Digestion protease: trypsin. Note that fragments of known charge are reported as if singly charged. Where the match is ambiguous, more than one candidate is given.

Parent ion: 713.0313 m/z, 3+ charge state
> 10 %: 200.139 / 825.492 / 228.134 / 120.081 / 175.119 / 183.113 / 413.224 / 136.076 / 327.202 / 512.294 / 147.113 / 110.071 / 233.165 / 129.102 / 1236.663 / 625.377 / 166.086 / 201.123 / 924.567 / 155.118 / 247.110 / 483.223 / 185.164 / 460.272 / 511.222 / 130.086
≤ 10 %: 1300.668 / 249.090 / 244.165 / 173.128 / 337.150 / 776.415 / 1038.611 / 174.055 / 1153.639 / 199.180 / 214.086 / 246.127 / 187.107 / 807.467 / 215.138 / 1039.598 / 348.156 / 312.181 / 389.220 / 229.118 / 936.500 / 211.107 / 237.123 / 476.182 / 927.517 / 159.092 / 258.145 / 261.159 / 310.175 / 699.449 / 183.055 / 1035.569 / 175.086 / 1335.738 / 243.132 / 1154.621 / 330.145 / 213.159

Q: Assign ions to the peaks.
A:
* 110.07 = H immonium
* 136.08 = Y immonium
* 173.13 = int LS-CO
* 175.12 = y1
* 183.11 = int LS-H2O
* 185.16 = int LV-CO
* 200.14 = a2
* 201.12 = int LS
* 211.11 = b2-NH3
* 213.16 = int LV
* 228.13 = b2
* 247.11 = int VM[+15.9949]
* 249.09 = int M[+15.9949]T
* 310.18 = b3-NH3
* 312.18 = y2
* 327.20 = b3
* 330.15 = int VM[+15.9949]T-H2O
* 348.16 = int VM[+15.9949]T
* 413.22 = y3
* 476.18 = int VM[+15.9949]DN
* 511.22 = int VM[+15.9949]TY
* 512.29 = y4
* 625.38 = y5
* 825.49 = y7
* 924.57 = y8
* 1038.61 = y9
* 1039.60 = y9 iso1
* 1153.64 = y10
* 1236.66 = y11-CH4SO
* 1300.67 = y11
* 1335.74 = y12-CH4SO

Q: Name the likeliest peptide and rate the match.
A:
#1 NLVM[+15.9949]TYVM[+15.9949]DNVLSLVTHR - 0.99